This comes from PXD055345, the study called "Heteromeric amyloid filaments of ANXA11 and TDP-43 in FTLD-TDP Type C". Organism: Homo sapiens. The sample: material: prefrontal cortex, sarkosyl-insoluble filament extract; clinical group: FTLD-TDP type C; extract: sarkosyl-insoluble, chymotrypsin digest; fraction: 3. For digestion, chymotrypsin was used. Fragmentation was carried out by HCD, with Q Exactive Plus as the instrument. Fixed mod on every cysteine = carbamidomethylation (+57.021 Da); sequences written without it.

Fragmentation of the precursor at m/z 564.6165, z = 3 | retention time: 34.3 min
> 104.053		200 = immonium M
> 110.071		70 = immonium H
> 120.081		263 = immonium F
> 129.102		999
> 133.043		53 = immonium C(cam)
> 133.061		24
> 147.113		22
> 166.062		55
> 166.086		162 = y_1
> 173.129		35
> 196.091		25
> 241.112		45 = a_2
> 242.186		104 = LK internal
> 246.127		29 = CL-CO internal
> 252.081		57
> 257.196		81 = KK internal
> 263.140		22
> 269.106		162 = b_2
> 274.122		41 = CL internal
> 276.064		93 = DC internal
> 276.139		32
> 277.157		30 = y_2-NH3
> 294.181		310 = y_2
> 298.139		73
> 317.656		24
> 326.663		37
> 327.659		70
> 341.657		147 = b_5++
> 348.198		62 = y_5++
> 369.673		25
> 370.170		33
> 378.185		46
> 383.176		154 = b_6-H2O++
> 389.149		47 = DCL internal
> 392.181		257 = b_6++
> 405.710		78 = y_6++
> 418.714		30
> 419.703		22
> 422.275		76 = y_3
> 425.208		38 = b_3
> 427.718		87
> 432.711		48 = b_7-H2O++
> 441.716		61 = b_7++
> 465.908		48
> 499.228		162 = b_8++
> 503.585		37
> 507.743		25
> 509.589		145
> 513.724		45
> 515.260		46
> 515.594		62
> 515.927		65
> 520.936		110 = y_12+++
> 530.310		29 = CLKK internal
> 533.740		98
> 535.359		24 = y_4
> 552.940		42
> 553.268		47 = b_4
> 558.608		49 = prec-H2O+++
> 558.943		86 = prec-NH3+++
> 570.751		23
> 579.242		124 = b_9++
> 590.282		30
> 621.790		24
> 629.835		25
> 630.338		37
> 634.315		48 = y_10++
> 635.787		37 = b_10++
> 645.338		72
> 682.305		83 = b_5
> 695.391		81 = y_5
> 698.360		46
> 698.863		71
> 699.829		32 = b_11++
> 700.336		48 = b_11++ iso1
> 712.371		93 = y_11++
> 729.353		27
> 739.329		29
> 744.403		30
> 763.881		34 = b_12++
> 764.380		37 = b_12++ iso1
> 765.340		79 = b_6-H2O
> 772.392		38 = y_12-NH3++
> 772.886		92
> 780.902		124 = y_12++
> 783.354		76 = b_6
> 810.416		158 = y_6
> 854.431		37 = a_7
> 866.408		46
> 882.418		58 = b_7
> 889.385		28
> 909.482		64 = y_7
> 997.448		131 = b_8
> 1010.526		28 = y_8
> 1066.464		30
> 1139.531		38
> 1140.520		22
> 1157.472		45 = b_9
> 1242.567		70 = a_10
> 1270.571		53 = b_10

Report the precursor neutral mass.
Neutral mass: 1690.828 Da; formula: (m/z − 1.00728) × 3.

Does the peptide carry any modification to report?
No.

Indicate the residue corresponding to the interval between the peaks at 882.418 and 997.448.
It works out to 115.030, which fits aspartate (D) (residue mass 115.027).

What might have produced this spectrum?
MHRQETVDCLKKF - 99%